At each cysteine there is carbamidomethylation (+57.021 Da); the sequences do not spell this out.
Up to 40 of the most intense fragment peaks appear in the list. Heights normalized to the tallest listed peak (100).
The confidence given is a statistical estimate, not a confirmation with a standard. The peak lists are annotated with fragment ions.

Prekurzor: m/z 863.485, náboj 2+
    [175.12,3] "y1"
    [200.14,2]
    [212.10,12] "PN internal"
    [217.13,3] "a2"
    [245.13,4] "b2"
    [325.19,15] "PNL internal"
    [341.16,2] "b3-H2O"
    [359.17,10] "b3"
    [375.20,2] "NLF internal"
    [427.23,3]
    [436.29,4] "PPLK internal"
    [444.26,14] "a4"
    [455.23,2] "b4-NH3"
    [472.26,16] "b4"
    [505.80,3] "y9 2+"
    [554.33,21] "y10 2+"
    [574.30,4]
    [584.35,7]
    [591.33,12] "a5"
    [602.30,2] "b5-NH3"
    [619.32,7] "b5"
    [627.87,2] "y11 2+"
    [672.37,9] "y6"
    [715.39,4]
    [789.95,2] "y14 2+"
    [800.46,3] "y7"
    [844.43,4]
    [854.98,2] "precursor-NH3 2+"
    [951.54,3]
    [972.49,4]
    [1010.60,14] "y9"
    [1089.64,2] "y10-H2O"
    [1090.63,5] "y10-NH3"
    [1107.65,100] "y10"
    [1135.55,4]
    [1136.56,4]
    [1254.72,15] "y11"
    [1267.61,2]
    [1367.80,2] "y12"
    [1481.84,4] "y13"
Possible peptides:
* FPNLFPPLKPETVAR	99%
PTMs: none | Calculated monoisotopic mass: 1724.9614 Da | Intensity explained: 88% | Cleavages seen: 9 of 14 | Protein: Short-chain dehydrogenase/reductase 3 (DHRS3, O75911) | Organism: Homo sapiens | Neutral mass: 1724.955 Da

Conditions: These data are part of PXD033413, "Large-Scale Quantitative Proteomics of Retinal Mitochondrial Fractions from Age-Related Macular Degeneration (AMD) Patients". Species: Homo sapiens. Recorded for this sample: material: retinal pigment epithelium, organelle-enriched fraction; clinical group: no AMD (Minnesota Grading System stage 1). Proteolytic enzyme: trypsin. For these measurements the instrument was Orbitrap Fusion Lumos.